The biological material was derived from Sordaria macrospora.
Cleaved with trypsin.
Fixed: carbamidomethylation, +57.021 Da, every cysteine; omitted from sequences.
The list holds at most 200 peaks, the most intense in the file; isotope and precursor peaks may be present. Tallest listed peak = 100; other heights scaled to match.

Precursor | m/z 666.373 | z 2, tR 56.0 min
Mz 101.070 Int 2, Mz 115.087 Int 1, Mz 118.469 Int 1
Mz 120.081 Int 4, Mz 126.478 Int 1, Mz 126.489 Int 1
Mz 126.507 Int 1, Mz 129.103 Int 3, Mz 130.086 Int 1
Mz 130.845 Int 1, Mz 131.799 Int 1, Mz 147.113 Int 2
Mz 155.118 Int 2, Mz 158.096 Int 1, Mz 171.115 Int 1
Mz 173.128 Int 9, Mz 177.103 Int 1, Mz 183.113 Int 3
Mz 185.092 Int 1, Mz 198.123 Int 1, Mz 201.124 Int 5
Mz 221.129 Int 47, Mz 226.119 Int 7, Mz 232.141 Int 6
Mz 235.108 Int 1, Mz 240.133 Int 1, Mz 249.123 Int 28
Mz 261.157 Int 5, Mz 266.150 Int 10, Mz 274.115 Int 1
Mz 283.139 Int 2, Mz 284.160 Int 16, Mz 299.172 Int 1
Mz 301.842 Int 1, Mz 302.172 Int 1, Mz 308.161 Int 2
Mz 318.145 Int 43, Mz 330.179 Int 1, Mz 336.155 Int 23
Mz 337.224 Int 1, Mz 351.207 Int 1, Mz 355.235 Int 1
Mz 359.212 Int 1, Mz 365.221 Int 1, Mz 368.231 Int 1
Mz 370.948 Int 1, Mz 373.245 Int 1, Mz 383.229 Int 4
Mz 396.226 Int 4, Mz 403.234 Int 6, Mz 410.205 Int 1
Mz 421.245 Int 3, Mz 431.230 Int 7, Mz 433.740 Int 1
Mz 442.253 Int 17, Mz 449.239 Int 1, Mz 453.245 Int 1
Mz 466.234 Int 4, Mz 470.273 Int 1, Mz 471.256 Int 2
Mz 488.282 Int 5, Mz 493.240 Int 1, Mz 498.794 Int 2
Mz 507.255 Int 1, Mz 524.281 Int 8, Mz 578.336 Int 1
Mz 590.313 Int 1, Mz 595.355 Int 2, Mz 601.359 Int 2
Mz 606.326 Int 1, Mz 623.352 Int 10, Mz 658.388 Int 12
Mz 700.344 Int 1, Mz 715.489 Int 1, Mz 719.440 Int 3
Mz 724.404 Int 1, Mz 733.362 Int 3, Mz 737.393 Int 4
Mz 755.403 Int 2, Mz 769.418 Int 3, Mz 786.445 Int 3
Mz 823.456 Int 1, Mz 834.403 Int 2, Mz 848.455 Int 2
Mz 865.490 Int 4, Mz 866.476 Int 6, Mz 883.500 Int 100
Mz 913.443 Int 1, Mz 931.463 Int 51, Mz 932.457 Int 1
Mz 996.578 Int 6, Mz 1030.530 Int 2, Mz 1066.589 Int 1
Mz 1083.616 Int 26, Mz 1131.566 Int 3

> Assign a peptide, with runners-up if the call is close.
TFSLPQGLQVNK (confidence 99%)

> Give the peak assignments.
  101.070 imm. Q
  120.081 imm. F
  129.103 y1-H2O
  130.086 y1-NH3
  147.113 y1
  173.128 int SL-CO
  183.113 int SL-H2O
  198.123 int PQ-CO
  201.124 int SL
  221.129 a2
  226.119 int PQ
  235.108 int FS
  249.123 b2
  261.157 y2
  283.139 int PQG
  299.172 int QGL
  308.161 a3
  318.145 b3-H2O
  336.155 b3
  396.226 int LPQG
  421.245 a4
  431.230 b4-H2O
  433.740 y8-NH3++
  442.253 y8++
  449.239 b4
  470.273 y4-H2O
  471.256 y4-NH3
  488.282 y4
  498.794 y9++
  524.281 int PQGLQ
  623.352 int PQGLQV
  658.388 y6
  769.418 y7-NH3
  786.445 y7
  866.476 y8-NH3
  883.500 y8
  996.578 y9
  1066.589 y10-NH3
  1083.616 y10

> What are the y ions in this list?
y1, y2, y4, y6, y7, y8, y9 and y10.

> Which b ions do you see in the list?
b2, b3 and b4.